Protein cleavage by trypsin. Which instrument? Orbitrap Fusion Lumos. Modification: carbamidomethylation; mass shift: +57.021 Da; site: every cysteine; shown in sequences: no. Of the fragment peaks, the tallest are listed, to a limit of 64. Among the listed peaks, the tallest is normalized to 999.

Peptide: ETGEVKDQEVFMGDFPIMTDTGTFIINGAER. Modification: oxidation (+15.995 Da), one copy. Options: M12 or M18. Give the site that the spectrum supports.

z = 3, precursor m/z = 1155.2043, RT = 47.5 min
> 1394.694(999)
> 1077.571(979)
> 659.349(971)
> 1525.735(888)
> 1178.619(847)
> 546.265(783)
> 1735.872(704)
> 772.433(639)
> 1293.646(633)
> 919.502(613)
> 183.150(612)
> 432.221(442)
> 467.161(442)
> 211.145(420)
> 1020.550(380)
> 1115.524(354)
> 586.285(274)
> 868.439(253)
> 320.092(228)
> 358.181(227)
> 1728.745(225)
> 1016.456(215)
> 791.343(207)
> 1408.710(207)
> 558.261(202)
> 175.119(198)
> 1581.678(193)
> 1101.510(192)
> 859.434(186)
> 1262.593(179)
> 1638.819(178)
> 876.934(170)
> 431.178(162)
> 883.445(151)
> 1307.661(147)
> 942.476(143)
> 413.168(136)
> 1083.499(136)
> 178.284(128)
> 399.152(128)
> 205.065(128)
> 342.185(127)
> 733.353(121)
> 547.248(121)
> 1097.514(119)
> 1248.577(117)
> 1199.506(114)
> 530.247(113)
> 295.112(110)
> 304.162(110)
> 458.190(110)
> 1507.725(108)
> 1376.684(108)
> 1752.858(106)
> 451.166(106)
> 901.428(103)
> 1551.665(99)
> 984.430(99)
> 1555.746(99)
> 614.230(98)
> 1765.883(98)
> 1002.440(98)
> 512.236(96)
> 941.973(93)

The modification is on M12: ETGEVKDQEVFM[+15.9949]GDFPIMTDTGTFIINGAER. The fragment evidence, y16^2 at 868.439, y14 at 1525.735 and y16 at 1735.872, agrees with M12 but not with M18.

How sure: secure, 99%
Explained peaks:
* 175.12 = y1
* 183.15 = int. PI-CO
* 205.07 = int. M[+15.9949]G
* 211.15 = int. PI
* 295.11 = int. FM[+15.9949]
* 304.16 = y2
* 320.09 = int. M[+15.9949]GD
* 342.19 = int. PIM
* 399.15 = b4-H2O
* 432.22 = y4
* 467.16 = int. FM[+15.9949]GD
* 546.27 = y5
* 558.26 = b10^2
* 659.35 = y6
* 772.43 = y7
* 791.34 = b14^2
* 859.43 = y16-H2O^2
* 868.44 = y16^2
* 919.50 = y8
* 941.97 = y17^2
* 942.48 = y17^2 iso1
* 1016.46 = b9
* 1020.55 = y9
* 1077.57 = y10
* 1097.51 = b10-H2O
* 1101.51 = y20^2
* 1115.52 = b10
* 1178.62 = y11
* 1262.59 = b11
* 1293.65 = y12
* 1376.68 = y13-H2O
* 1394.69 = y13
* 1507.73 = y14-H2O
* 1525.74 = y14
* 1581.68 = b14
* 1638.82 = y15
* 1728.75 = b15
* 1735.87 = y16